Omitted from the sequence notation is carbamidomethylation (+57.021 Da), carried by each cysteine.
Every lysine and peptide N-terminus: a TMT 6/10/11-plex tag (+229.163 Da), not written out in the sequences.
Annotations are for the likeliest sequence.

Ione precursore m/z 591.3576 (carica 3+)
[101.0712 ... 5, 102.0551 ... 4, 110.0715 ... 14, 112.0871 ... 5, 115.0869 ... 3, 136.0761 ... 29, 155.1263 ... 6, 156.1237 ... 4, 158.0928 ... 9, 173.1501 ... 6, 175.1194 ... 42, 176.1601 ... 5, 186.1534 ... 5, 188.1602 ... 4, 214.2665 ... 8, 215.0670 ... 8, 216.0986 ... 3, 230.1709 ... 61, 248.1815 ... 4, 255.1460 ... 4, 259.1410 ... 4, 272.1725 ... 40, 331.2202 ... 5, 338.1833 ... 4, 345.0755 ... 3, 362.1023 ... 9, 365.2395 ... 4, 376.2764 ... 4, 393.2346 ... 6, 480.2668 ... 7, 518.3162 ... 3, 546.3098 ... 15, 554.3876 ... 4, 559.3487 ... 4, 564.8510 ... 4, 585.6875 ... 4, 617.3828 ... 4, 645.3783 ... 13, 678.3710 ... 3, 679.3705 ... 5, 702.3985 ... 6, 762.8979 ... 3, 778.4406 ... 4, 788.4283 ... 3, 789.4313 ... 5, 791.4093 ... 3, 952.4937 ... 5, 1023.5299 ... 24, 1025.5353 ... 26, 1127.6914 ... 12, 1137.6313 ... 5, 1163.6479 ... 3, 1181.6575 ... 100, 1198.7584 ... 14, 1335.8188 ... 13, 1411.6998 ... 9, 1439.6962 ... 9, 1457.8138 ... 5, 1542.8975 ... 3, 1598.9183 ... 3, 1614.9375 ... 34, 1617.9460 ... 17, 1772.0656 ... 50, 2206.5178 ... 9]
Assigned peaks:
| m/z | ion |
|---|---|
| 175.1194 | y1 +R |
| 338.1833 | y2 +Y |
| 1127.6914 | y7 |
| 331.2202 | b1 +T |
| 546.3098 | b3 +SQ |
| 645.3783 | b4 +V |
| 1198.7584 | b7 +PVK |
| 1335.8188 | b8 +H |
| 158.0928 | y1-NH3 |
| 518.3162 | a3 |
| 617.3828 | a4 |
| 585.6875 | precursor-NH3+++ |
| 1772.0656 | precursor |
| 554.3876 | int. PVK |
| 101.0712 | imm. Q |
| 110.0715 | imm. H |
| 112.0871 | imm. R-NH3 |
| 136.0761 | imm. Y |
| 230.1709 | whole tag |
Hits:
- TSQVPVKHVYR (99%)
Modifications: only the fixed ones
Chemical formula: C75[13C]8H136N20[15N]2O20
Mass error: -0.0 ppm
Intensity explained: 41%
Protein's organism: Homo sapiens

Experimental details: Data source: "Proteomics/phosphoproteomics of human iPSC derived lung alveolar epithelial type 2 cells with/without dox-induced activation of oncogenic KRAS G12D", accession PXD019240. The sample under study is from Homo sapiens. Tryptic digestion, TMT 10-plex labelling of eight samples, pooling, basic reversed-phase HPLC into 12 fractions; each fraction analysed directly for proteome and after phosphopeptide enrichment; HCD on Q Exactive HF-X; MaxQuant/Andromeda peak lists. The enzyme used for digestion was trypsin. Spectra were acquired on Q Exactive HF-X. These are deconvoluted peaks, so an ion of higher charge, the precursor included, can appear at its 1+ m/z.